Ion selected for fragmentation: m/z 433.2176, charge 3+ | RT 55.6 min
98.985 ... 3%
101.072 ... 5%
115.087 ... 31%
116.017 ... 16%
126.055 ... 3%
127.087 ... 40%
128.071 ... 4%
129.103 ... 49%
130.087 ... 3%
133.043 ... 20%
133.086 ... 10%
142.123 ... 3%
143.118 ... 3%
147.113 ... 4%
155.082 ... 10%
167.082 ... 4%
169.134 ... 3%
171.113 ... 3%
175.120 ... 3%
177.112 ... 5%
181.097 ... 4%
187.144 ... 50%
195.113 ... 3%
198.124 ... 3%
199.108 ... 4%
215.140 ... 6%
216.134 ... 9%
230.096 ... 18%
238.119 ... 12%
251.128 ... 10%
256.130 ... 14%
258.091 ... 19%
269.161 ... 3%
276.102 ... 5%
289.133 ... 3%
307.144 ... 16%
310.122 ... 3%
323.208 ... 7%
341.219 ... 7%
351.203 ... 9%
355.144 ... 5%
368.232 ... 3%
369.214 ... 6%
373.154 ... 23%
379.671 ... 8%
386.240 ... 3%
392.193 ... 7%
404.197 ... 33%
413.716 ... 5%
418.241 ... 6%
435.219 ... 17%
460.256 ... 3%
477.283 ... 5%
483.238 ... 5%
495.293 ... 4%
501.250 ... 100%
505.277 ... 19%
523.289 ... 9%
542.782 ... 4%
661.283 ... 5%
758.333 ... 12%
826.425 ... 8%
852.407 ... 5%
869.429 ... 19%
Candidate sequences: {"GPTIK[Carbamyl]PC[Carbamidomethyl]PPC[Carbamidomethyl]K": 0.90}
Modified residues: carbamylation on K5, carbamidomethylation on C7 and carbamidomethylation on C10
Chemical formula: C55H92N16O16S2
Monoisotopic mass: 1296.6319 Da
Error: -0.7 ppm
Explained intensity: 52%
Bond coverage: 9 of 10
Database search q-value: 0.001
Observed mass: 1296.631 Da
Order taken from the database: G1-P2
Annotated peaks: a2 127.09, y1-H2O 129.10, y1-NH3 130.09, immonium C(cam) 133.04, y1 147.11, b2 155.08, b3-H2O 238.12, y4^2+ 251.13, b3 256.13, y2-H2O 289.13, y2 307.14, a4 341.22, b4-H2O 351.20, PC[Carbamidomethyl]P internal 355.14, TIK[Carbamyl]-H2O internal 368.23, b4 369.21, y6^2+ 379.67, TIK[Carbamyl] internal 386.24, y3 404.20, y4-H2O 483.24, y4 501.25, b5-NH3 523.29, y5 661.28, y6 758.33

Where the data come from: Digestion was done with trypsin. Instrument: Q Exactive HF, HCD.